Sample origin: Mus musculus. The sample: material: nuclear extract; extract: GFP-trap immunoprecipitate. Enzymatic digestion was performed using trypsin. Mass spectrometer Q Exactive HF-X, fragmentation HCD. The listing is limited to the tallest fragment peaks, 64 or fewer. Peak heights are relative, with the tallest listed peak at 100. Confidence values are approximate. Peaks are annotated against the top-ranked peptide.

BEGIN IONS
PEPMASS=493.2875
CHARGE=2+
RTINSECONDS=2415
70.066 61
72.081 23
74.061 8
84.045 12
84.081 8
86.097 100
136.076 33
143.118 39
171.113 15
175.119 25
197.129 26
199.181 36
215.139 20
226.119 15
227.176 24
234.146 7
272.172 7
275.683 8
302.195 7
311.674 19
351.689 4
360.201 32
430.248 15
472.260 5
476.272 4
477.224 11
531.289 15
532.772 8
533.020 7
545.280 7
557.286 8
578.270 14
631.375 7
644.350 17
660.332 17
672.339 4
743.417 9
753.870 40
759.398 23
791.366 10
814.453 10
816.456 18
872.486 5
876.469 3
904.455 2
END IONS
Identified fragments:
m/z 70.066: imm P
m/z 72.081: imm V
m/z 74.061: imm T
m/z 84.045: imm E-H2O
m/z 86.097: imm L/I
m/z 175.119: y1
m/z 199.181: a2
m/z 227.176: b2
m/z 531.289: y5
m/z 660.332: y6
m/z 759.398: y7
m/z 872.486: y8
Matches:
1) ILVETPSAR | 99%
Modifications: none
Error: +0.1 ppm
Cleavages seen: 5 of 8
From protein: Serine/threonine-protein kinase Chk1 (Chek1, O35280)
Protein's organism: Mus musculus
Neutral mass: 984.560 Da
Residues the ladder does not order: T5-A8